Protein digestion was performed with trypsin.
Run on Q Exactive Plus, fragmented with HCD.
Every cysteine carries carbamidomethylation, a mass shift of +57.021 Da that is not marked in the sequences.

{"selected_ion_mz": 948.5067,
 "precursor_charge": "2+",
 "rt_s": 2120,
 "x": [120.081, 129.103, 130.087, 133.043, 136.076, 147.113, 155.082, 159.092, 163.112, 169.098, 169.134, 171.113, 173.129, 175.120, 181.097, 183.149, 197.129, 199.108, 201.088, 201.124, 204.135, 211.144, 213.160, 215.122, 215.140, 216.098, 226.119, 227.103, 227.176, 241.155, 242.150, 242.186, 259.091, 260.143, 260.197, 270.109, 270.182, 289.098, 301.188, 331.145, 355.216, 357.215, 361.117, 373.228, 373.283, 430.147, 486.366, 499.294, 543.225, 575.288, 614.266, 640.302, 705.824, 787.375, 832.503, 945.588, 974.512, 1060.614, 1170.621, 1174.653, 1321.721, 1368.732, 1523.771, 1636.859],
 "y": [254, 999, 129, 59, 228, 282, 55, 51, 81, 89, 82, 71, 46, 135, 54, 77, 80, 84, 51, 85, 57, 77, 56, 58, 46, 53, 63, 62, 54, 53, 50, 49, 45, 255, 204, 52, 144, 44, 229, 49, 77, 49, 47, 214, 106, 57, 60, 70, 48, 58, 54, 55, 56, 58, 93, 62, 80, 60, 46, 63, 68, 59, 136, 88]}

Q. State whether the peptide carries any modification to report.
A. No, nothing to report.

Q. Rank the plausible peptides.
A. MKLSDFNDITNMLLLK
Confidence in the match: very high, 99%

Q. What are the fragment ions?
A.
120.081  imm F
129.103  y1-H2O
130.087  y1-NH3
147.113  y1
242.186  y2-H2O
260.143  b2
260.197  y2
355.216  b3-H2O
373.228  b3
373.283  y3
486.366  y4
575.288  b5
640.302  b11++
705.824  b12++
832.503  y7
945.588  y8
1060.614  y9
1174.653  y10
1321.721  y11
1523.771  y13
1636.859  y14